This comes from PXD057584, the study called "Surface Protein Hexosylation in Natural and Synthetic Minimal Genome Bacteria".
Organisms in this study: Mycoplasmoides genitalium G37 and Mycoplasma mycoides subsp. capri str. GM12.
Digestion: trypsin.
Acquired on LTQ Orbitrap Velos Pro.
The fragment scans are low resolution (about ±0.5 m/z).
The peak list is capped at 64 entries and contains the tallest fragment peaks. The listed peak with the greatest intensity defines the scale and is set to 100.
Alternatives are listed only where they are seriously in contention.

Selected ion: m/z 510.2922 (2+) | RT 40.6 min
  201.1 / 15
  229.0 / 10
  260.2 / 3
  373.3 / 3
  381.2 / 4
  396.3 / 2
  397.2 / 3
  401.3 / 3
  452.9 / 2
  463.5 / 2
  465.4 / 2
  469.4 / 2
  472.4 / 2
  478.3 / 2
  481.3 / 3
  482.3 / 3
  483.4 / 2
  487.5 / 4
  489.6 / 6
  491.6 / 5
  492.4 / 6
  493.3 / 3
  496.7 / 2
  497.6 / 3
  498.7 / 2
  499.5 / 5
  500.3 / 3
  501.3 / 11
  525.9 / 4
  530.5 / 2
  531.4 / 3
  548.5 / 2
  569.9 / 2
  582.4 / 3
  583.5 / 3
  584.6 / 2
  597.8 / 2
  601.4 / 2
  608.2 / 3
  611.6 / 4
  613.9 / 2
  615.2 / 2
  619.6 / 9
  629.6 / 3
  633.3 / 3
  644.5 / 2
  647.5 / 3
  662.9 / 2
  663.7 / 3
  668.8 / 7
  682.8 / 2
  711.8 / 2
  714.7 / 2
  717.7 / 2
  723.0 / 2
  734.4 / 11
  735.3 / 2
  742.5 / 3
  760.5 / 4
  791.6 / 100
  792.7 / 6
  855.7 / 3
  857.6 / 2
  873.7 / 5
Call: DLGDFVILK
Match probability: 99%
PTMs: none; Calculated mass: 1018.5699 Da; Explained intensity: 58%; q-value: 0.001; Protein: Glutamate--tRNA ligase (gltX, Q6MUA6); Precursor neutral mass: 1018.570 Da; Order taken from the database: D1-L2
Annotated peaks: y2 at 260.2 | y4 at 472.4 | y5 at 619.6 | y6 at 734.4 | y7 at 791.6 | b2 at 229.0 | b4 at 401.3 | b6 at 647.5 | b7 at 760.5 | b8 at 873.7 | b7-H2O at 742.5 | a2 at 201.1 | prec-H2O++ at 501.3 | y6 iso1 at 735.3 | y7 iso1 at 792.7